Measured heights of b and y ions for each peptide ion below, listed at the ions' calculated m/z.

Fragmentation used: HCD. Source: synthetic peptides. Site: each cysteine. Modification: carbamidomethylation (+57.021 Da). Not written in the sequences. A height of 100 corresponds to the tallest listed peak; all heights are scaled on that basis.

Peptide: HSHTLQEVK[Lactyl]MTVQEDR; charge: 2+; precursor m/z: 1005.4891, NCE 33
mz:175.119 intensity:100 assignment:y1
mz:225.098 intensity:94 assignment:b2
mz:290.146 intensity:43 assignment:y2
mz:362.157 intensity:20 assignment:b3
mz:463.205 intensity:18 assignment:b4
mz:547.247 intensity:22 assignment:y4
mz:576.289 intensity:16 assignment:b5
mz:646.315 intensity:15 assignment:y5
mz:704.347 intensity:13 assignment:b6
mz:747.363 intensity:37 assignment:y6
mz:833.390 intensity:27 assignment:b7
mz:878.404 intensity:45 assignment:y7
mz:893.444 intensity:54 assignment:y14++
mz:936.960 intensity:14 assignment:y15++
mz:1078.520 intensity:94 assignment:y8
mz:1132.575 intensity:17 assignment:b9
mz:1177.588 intensity:66 assignment:y9
mz:1306.631 intensity:76 assignment:y10
mz:1434.689 intensity:90 assignment:y11
mz:1547.773 intensity:76 assignment:y12
mz:1648.821 intensity:78 assignment:y13
mz:1785.880 intensity:25 assignment:y14
mz:1872.912 intensity:14 assignment:y15

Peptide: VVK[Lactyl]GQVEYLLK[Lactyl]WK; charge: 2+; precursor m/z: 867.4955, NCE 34
mz:147.113 intensity:70 assignment:y1
mz:199.144 intensity:29 assignment:b2
mz:333.192 intensity:57 assignment:y2
mz:399.260 intensity:45 assignment:b3
mz:533.308 intensity:91 assignment:y3
mz:584.340 intensity:29 assignment:b5
mz:646.392 intensity:60 assignment:y4
mz:759.476 intensity:40 assignment:y5
mz:922.540 intensity:46 assignment:y6
mz:1051.582 intensity:75 assignment:y7
mz:1150.651 intensity:59 assignment:y8
mz:1335.731 intensity:100 assignment:y10
mz:1535.847 intensity:62 assignment:y11

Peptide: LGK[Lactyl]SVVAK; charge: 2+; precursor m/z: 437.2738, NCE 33
mz:147.113 intensity:30 assignment:y1
mz:171.113 intensity:14 assignment:b2
mz:218.150 intensity:44 assignment:y2
mz:317.218 intensity:32 assignment:y3
mz:352.221 intensity:5 assignment:y6++
mz:371.229 intensity:16 assignment:b3
mz:416.287 intensity:12 assignment:y4
mz:458.261 intensity:2 assignment:b4
mz:503.319 intensity:42 assignment:y5
mz:557.329 intensity:3 assignment:b5
mz:703.435 intensity:26 assignment:y6
mz:760.456 intensity:100 assignment:y7

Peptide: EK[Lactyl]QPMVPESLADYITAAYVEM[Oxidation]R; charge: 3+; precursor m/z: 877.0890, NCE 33
mz:175.119 intensity:67 assignment:y1
mz:322.154 intensity:21 assignment:y2
mz:330.166 intensity:30 assignment:b2
mz:451.197 intensity:8 assignment:y3
mz:458.225 intensity:55 assignment:b3
mz:550.265 intensity:23 assignment:y4
mz:709.835 intensity:8 assignment:y12++
mz:713.329 intensity:23 assignment:y5
mz:784.366 intensity:29 assignment:y6
mz:785.386 intensity:100 assignment:b6
mz:855.403 intensity:38 assignment:y7
mz:882.439 intensity:10 assignment:b7
mz:956.451 intensity:73 assignment:y8
mz:958.969 intensity:17 assignment:b17++
mz:972.475 intensity:18 assignment:y17++
mz:1040.501 intensity:17 assignment:b18++
mz:1069.535 intensity:25 assignment:y9
mz:1347.625 intensity:19 assignment:y11
mz:1618.778 intensity:9 assignment:y14

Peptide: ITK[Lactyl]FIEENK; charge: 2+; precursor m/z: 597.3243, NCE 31
mz:147.113 intensity:19 assignment:y1
mz:215.139 intensity:42 assignment:b2
mz:261.156 intensity:50 assignment:y2
mz:390.198 intensity:20 assignment:y3
mz:390.200 intensity:20 assignment:y6++
mz:415.255 intensity:15 assignment:b3
mz:490.258 intensity:19 assignment:y7++
mz:519.241 intensity:43 assignment:y4
mz:540.782 intensity:23 assignment:y8++
mz:562.324 intensity:13 assignment:b4
mz:632.325 intensity:57 assignment:y5
mz:675.408 intensity:2 assignment:b5
mz:779.393 intensity:100 assignment:y6
mz:804.450 intensity:4 assignment:b6
mz:933.493 intensity:1 assignment:b7
mz:979.509 intensity:79 assignment:y7
mz:1080.557 intensity:39 assignment:y8

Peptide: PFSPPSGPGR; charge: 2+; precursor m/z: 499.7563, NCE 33
mz:175.119 intensity:15 assignment:y1
mz:245.128 intensity:38 assignment:b2
mz:285.653 intensity:14 assignment:y6++
mz:329.193 intensity:2 assignment:y3
mz:332.160 intensity:24 assignment:b3
mz:334.180 intensity:51 assignment:y7++
mz:377.696 intensity:2 assignment:y8++
mz:386.215 intensity:4 assignment:y4
mz:473.247 intensity:11 assignment:y5
mz:570.299 intensity:53 assignment:y6
mz:667.352 intensity:72 assignment:y7
mz:754.384 intensity:100 assignment:y8
mz:901.453 intensity:30 assignment:y9

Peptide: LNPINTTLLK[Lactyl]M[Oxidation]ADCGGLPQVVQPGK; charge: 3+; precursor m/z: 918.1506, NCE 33
mz:147.113 intensity:16 assignment:y1
mz:204.134 intensity:21 assignment:y2
mz:228.134 intensity:33 assignment:b2
mz:301.187 intensity:100 assignment:y3
mz:325.187 intensity:59 assignment:b3
mz:426.751 intensity:24 assignment:y8++
mz:429.246 intensity:14 assignment:y4
mz:438.271 intensity:5 assignment:b4
mz:528.314 intensity:11 assignment:y5
mz:552.314 intensity:29 assignment:b5
mz:627.382 intensity:10 assignment:y6
mz:754.409 intensity:3 assignment:b7
mz:755.441 intensity:4 assignment:y7
mz:852.494 intensity:64 assignment:y8
mz:867.493 intensity:6 assignment:b8
mz:980.578 intensity:4 assignment:b9
mz:1022.599 intensity:4 assignment:y10
mz:1079.621 intensity:10 assignment:y11
mz:1730.845 intensity:3 assignment:b15

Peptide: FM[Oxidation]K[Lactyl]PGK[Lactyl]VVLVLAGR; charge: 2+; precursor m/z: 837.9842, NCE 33
mz:175.119 intensity:8 assignment:y1
mz:232.140 intensity:3 assignment:y2
mz:295.111 intensity:14 assignment:b2
mz:303.178 intensity:4 assignment:y3
mz:416.262 intensity:11 assignment:y4
mz:495.227 intensity:12 assignment:b3
mz:515.330 intensity:7 assignment:y5
mz:590.874 intensity:8 assignment:y11++
mz:628.414 intensity:7 assignment:y6
mz:649.301 intensity:2 assignment:b5
mz:690.932 intensity:9 assignment:y12++
mz:727.482 intensity:11 assignment:y7
mz:826.551 intensity:13 assignment:y8
mz:1026.667 intensity:4 assignment:y9
mz:1083.688 intensity:11 assignment:y10
mz:1180.741 intensity:100 assignment:y11
mz:1380.857 intensity:16 assignment:y12